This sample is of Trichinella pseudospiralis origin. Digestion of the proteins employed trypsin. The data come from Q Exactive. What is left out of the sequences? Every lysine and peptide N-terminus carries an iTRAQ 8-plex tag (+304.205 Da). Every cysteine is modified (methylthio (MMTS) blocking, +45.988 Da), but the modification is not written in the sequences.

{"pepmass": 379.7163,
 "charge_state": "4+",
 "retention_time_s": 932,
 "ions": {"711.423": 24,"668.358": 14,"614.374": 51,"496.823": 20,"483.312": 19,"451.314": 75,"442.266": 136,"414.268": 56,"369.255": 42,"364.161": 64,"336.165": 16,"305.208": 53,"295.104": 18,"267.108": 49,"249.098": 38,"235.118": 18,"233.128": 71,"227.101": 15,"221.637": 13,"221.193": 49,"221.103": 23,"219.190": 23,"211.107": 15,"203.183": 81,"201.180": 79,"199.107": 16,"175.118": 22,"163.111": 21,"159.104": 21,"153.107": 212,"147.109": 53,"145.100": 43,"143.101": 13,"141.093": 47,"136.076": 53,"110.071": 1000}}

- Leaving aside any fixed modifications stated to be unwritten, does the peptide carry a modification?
  No, none.

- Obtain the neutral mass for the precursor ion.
  Evaluating 4 × (m/z − 1.00728) gives 1514.836 Da.

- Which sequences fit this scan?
  1. HPEHPYK - highly likely

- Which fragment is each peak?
  110.07 H immonium
442.27 b_1
451.31 y_1
414.27 a_1
136.08 Y immonium
305.21 tag ion
614.37 y_2
267.11 EH internal
711.42 y_3
235.12 HP internal
199.11 PE-CO internal
227.10 PE internal
668.36 b_3
221.64 b_1++

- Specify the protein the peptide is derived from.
  Uncharacterized protein (T4B_10311, A0A0V1JXB4), residues 56 to 62 (shared; other genes: 1).

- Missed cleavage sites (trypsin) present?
  No missed sites.